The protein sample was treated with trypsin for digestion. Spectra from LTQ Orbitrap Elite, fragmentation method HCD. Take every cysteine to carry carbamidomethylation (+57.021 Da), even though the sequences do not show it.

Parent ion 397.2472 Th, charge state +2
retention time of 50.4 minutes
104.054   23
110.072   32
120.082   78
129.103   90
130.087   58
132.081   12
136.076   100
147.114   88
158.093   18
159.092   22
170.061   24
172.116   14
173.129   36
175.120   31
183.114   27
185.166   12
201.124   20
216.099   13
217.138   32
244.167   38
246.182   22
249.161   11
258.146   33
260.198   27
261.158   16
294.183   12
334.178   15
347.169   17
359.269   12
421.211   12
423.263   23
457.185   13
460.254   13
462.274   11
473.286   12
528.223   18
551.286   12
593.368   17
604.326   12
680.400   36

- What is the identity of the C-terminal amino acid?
  K (lysine).

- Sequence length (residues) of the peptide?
  7 amino acid residues.

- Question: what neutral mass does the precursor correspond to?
  A neutral mass of 792.480 Da follows from (m/z − 1.00728) × 2.

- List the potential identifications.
  1) LSAVYLK 99%

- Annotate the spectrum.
  * 129.103 = y1-H2O
* 130.087 = y1-NH3
* 136.076 = Y immonium
* 147.114 = y1
* 173.129 = a2
* 183.114 = b2-H2O
* 201.124 = b2
* 244.167 = a3
* 258.146 = int(SAV)
* 260.198 = y2
* 334.178 = int(AVY)
* 421.211 = int(SAVY)
* 423.263 = y3
* 593.368 = y5
* 680.400 = y6

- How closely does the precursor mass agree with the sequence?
  The error is +6.7 ppm relative to the theoretical m/z of 397.2445.

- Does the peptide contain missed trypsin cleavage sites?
  No missed sites.

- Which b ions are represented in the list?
  b2.